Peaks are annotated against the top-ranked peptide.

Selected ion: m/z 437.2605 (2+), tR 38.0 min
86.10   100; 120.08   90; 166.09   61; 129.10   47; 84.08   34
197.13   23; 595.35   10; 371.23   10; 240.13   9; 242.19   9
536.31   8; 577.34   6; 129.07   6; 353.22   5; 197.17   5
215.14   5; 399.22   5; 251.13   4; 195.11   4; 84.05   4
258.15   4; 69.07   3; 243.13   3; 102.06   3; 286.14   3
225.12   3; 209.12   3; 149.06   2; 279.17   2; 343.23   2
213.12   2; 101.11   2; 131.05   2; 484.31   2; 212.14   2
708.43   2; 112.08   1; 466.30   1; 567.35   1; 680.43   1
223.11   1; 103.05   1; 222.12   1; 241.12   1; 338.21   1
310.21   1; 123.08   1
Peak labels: {"166.09": "y(1) +F", "279.17": "y(2) +L", "536.31": "y(4) +KE", "225.12": "b(2) +[Gln->pyro-Glu]-QI", "338.21": "b(3) +I", "466.30": "b(4) +K", "595.35": "b(5) +E", "708.43": "b(6) +L", "577.34": "b(5)-H2O", "84.05": "a(1)", "197.13": "a(2)", "310.21": "a(3)", "567.35": "a(5)", "680.43": "a(6)", "215.14": "internal-EL-CO", "240.13": "internal-KE-H2O", "242.19": "internal-IK", "243.13": "internal-EL", "258.15": "internal-KE", "353.22": "internal-IKE-H2O", "371.23": "internal-IKE", "484.31": "internal-IIKE", "84.08": "immonium K-NH3", "86.10": "immonium L/I", "101.11": "immonium K", "102.06": "immonium E", "120.08": "immonium F"}
Best candidate: [Gln->pyro-Glu]-QIIKELF
Estimated probability: 0.99
Modified residues: cyclisation to pyroglutamate on the N-terminus
Formula: C43H68N8O11
Share of listed intensity explained: 81%
Bond coverage: 5 of 6
Protein match: Putative Vitamin B12 transporter BtuB (NITMOv2_1830, A0A0K2GBC1)
Observed mass: 872.506 Da
Order taken from the database: Q1-I2

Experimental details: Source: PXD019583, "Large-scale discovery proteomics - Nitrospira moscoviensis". The biological source of the sample is Nitrospira moscoviensis. Soluble proteins: bead/sonication lysis, TCA precipitation, urea, DTT/IAM, trypsin, high pH RP fractionation (8 fractions). Membranes: French press, ultracentrifugation, DDM solubilisation, LysC/trypsin/chymotrypsin digests, Oasis HLB. Nano-LC DDA on Q Exactive Plus, duplicate injections. Conditions of this sample: strain: M-1; genome: NZ_CP011801.1; material: cells; medium: NOB mineral salts medium with nitrite; setting: membrane bioreactor, steady state; extract: membrane protein fraction (DDM solubilised). Digestion: chymotrypsin.